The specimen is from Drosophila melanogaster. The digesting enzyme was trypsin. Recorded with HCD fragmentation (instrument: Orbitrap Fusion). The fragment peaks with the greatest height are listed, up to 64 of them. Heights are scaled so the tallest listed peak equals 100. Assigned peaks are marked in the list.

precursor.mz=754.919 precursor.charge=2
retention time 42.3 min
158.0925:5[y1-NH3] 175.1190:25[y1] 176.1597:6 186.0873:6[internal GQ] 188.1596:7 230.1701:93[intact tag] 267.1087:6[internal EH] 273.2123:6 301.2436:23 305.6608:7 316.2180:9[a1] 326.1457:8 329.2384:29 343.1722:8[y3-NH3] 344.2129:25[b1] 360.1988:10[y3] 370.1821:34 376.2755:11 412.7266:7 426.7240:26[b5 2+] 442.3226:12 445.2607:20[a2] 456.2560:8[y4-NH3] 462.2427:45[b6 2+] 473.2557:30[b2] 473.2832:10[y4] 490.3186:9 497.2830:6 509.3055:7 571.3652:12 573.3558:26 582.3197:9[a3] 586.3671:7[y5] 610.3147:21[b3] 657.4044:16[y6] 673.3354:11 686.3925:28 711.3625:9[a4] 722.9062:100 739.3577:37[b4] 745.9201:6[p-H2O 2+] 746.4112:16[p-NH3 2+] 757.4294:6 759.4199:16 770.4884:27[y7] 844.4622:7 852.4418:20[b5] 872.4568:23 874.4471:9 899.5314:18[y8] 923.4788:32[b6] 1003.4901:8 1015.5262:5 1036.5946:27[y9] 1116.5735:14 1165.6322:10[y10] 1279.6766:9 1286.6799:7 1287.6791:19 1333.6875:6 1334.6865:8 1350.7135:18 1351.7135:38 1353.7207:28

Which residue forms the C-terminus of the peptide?
It is arginine (R).

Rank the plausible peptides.
(+229.16)-NEHEIAILGQR
ID confidence: 0.99
Other candidates: none found
Probably mixed in: (+229.16)-VLEDADM(+15.99)NK(+229.16)/2 at m/z 754.91, with 376.2755: y1; 442.3226: b2; 490.3186: y2; 571.3652: b3; 686.3925: b4; 757.4294: b5; 872.4568: b6